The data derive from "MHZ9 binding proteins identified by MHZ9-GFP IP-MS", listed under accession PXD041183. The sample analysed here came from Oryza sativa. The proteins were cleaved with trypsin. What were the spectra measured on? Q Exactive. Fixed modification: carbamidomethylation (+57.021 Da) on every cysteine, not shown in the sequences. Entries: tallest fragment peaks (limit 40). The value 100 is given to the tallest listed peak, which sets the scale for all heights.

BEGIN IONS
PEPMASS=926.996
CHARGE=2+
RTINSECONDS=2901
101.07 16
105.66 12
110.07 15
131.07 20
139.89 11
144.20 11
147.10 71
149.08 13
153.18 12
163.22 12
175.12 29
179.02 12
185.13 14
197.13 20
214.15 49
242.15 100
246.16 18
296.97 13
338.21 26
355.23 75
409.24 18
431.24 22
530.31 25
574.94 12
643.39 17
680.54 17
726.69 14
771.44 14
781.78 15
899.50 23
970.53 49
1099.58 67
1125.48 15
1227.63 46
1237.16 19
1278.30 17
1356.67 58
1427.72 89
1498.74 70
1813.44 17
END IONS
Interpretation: QLLAAEQEAQQIVNAAR
Match probability: 99%
Modifications: none
Theoretical neutral mass: 1851.9803 Da
Bonds covered: 14 of 16
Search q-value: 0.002
Peptide ends: one end was not made by the enzyme
Order not fixed by the main ion series: Q1-L2, N14-A15
Labelled peaks:
  175.12 y1
  246.16 y2
  431.24 y4
  530.31 y5
  643.39 y6
  771.44 y7
  899.50 y8
  970.53 y9
  1099.58 y10
  1227.63 y11
  1356.67 y12
  1427.72 y13
  1498.74 y14
  242.15 b2
  355.23 b3
  338.21 b3-NH3
  409.24 b4-NH3
  101.07 a1
  214.15 a2
  185.13 int(LA)